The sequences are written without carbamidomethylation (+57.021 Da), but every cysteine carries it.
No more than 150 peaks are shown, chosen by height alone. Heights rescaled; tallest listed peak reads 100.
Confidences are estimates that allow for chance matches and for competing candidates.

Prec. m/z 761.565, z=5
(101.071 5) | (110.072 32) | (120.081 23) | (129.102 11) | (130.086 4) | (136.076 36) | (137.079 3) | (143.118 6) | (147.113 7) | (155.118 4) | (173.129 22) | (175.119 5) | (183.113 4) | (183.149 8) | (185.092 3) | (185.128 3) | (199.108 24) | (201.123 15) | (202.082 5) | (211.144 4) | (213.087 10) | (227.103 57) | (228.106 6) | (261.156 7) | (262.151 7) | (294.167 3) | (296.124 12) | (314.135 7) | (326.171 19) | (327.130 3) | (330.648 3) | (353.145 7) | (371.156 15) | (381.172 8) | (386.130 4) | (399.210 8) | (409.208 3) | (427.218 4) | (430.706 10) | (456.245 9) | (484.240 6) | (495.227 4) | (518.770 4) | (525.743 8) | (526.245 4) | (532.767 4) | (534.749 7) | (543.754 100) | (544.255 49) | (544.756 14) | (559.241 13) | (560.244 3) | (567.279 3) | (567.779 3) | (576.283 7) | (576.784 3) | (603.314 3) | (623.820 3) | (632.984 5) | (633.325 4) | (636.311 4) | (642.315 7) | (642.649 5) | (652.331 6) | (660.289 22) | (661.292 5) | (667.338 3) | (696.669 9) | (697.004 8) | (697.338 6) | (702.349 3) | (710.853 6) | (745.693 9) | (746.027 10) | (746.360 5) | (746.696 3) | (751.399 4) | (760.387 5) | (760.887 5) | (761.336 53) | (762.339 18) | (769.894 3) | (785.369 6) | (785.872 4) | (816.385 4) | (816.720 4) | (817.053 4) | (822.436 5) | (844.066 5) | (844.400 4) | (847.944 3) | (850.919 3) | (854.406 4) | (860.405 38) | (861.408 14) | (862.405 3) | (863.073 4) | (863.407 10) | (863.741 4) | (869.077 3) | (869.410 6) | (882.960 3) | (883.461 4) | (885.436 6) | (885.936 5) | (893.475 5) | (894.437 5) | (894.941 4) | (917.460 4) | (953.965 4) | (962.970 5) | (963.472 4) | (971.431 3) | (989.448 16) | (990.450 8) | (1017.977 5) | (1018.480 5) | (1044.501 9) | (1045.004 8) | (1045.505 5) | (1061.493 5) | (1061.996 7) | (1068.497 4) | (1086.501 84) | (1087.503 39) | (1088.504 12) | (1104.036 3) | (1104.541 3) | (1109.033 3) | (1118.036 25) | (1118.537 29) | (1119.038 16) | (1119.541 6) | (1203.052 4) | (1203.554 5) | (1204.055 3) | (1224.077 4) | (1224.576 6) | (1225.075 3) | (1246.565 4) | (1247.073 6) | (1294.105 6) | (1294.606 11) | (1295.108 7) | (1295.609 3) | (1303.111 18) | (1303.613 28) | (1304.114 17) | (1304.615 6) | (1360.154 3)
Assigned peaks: 101.07 imm. Q, 110.07 imm. H, 120.08 imm. F, 136.08 imm. Y, 137.08 imm. Y M+1, 173.13 a2, 175.12 y1, 183.11 b2-18, 183.15 int IP-28, 185.09 int PD-28, 199.11 int PE-28, 201.12 b2, 202.08 int SN, 211.14 int IP, 213.09 int PD, 227.10 int PE, 228.11 int PE M+1, 262.15 y2, 296.12 int PDT-18, 314.14 int PDT, 326.17 int PEV, 330.65 y5^2+, 371.16 int PDTG, 381.17 y6^2+, 399.21 y3, 427.22 int PEVT, 430.71 y7^2+, 484.24 int PDTGI, 495.23 y8^2+, 532.77 b9^2+, 534.75 y9-18^2+, 543.75 y9^2+, 544.26 y9^2+ M+1, 544.76 y9^2+ M+2, 559.24 y4, 560.24 y4 M+1, 567.28 b10-18^2+, 567.78 b10-18^2+ M+1, 576.28 b10^2+, 576.78 b10^2+ M+1, 623.82 b11-18^2+, 642.32 b17^3+, 642.65 b17^3+ M+1, 660.29 y5, 661.29 y5 M+1, 667.34 b12-18^2+, 696.67 b18^3+, 697.00 b18^3+ M+1, 697.34 b18^3+ M+2, 710.85 b13-18^2+, 745.69 b19^3+, 746.03 b19^3+ M+1, 746.36 b19^3+ M+2, 746.70 b19^3+ M+3, 785.37 y14^2+, 785.87 y14^2+ M+1, 816.39 b21^3+, 816.72 b21^3+ M+1, 817.05 b21^3+ M+2, 850.92 b15^2+, 860.41 y7, 861.41 y7 M+1, 862.41 y7 M+2, 869.08 b23^3+, 869.41 b23^3+ M+1, 885.44 b16-18^2+, 885.94 b16-18^2+ M+1, 894.44 b16^2+, 894.94 b16^2+ M+1, 917.46 b8, 953.97 b17-18^2+, 962.97 b17^2+, 963.47 b17^2+ M+1, 971.43 y8-18, 989.45 y8, 990.45 y8 M+1, 1044.50 b18^2+, 1045.00 b18^2+ M+1, 1045.51 b18^2+ M+2, 1068.50 y9-18, 1086.50 y9, 1087.50 y9 M+1, 1088.50 y9 M+2, 1109.03 b19-18^2+, 1118.04 b19^2+, 1118.54 b19^2+ M+1, 1119.04 b19^2+ M+2, 1119.54 b19^2+ M+3, 1224.08 b21^2+, 1224.58 b21^2+ M+1, 1225.08 b21^2+ M+2, 1294.11 b23-18^2+, 1294.61 b23-17^2+, 1295.11 b23-17^2+ M+1, 1295.61 b23-17^2+ M+2, 1303.11 b23^2+, 1303.61 b23^2+ M+1, 1304.11 b23^2+ M+2, 1304.62 b23^2+ M+3
Interpretation: LSSNLQHHFSLSSVYSHYFPDTGIPEVTTCHSR
Probability: 0.99
Calculated monoisotopic mass: 3802.7798 Da | Intensity explained: 79% | Cleavages seen: 20 of 32 | Observed mass: 3802.789 Da | Order taken from the database: L1-S2, S3-H8, L11-Y15, P20-D21, T22-G23

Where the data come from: The sample derives from Homo sapiens. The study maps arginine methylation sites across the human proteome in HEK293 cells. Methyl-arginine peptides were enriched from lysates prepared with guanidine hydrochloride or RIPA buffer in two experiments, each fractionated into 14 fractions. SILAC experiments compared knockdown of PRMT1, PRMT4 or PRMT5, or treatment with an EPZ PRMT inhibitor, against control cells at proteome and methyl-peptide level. Recorded for this sample: strain: HEK293; material: cells; method: SILAC labelling; fraction: 05. Digestion protease: trypsin. Fragmentation = HCD.